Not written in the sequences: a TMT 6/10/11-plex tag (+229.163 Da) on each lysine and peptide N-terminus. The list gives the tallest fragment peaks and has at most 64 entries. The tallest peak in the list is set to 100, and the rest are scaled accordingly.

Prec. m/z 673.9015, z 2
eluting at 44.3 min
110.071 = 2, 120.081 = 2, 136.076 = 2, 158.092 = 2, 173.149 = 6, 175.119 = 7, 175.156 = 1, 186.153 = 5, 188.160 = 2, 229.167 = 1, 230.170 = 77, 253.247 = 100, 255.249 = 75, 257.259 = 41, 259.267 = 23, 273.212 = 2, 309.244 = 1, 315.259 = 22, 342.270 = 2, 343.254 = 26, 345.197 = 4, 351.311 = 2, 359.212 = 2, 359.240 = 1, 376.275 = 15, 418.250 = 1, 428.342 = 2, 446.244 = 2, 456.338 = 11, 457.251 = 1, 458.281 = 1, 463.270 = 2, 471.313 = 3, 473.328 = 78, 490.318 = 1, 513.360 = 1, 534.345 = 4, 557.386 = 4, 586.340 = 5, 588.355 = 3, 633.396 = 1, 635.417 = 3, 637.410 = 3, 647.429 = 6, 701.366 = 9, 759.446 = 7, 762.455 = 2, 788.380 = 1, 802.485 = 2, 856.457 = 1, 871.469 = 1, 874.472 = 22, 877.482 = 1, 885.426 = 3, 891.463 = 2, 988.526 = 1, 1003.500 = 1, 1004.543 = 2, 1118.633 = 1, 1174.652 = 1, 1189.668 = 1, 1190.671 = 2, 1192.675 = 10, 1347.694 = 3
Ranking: {"ILTSDDPK": "confident, 99%"}
Mods: only the fixed ones | Elemental formula: C54[13C]8H105N11[15N]2O19 | Mass error: +1.9 ppm | Bonds covered: 6 of 7 | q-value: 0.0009
Assigned peaks: 230.170 [whole tag], 315.259 [a1], 343.254 [b1], 376.275 [y1], 428.342 [a2], 456.338 [b2], 473.328 [y2], 557.386 [b3], 588.355 [y3], 759.446 [b5], 856.457 [b6-H2O], 874.472 [b6], 891.463 [y6], 1004.543 [y7]

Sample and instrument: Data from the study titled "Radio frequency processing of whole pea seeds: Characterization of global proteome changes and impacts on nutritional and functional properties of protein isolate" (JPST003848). The analysed material came from Lathyrus oleraceus subsp. oleraceus. Enzyme: trypsin. The data come from Q Exactive.